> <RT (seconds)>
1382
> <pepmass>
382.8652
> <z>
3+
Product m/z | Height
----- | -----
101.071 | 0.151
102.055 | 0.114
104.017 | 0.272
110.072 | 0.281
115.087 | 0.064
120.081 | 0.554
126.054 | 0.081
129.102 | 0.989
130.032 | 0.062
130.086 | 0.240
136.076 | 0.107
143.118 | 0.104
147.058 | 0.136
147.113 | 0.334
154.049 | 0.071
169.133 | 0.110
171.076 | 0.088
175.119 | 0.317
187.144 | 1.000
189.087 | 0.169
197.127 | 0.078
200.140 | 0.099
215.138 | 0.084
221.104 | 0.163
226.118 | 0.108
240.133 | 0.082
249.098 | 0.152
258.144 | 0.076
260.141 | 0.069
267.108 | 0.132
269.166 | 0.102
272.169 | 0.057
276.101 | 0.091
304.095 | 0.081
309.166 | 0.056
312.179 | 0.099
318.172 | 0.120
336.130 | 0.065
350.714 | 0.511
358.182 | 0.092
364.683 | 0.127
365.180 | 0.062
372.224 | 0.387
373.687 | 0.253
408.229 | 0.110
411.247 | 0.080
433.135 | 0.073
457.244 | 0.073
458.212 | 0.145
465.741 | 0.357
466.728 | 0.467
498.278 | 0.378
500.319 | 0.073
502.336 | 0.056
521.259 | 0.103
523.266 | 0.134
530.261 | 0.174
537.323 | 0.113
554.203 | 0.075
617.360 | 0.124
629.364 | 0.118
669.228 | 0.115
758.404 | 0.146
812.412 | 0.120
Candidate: TLC[Propionamide]EEKPQK
Confidence: probable, 90%
Modified residues: propionamide on C3; Molecular formula: C48H83N13O17S; Theoretical neutral mass: 1145.5751 Da; Matched intensity: 40%; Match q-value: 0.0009; Species: Mus musculus
Fragment ions: 147.11 [y1+ +K]; 372.22 [y3+ +PQ]; 500.32 [y4+ +K]; 629.36 [y5+ +E]; 758.40 [y6+ +E]; 466.73 [y7++ +C[Propionamide]]; 523.27 [y8++ +L]; 215.14 [b2+ +TL]; 129.10 [y1-H2O+]; 130.09 [y1-NH3+]; 258.14 [y2-NH3+]; 458.21 [y7-NH3++]; 197.13 [b2-H2O+]; 187.14 [a2+]; 101.07 [imm Q]; 102.06 [imm E]

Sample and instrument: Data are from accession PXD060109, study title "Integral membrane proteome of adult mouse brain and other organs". The sample was taken from Mus musculus. Recorded for this sample: genotype: wild type; material: intestine; extract: integral membrane fraction (carbonate-extracted); time: adult. The digestion used trypsin.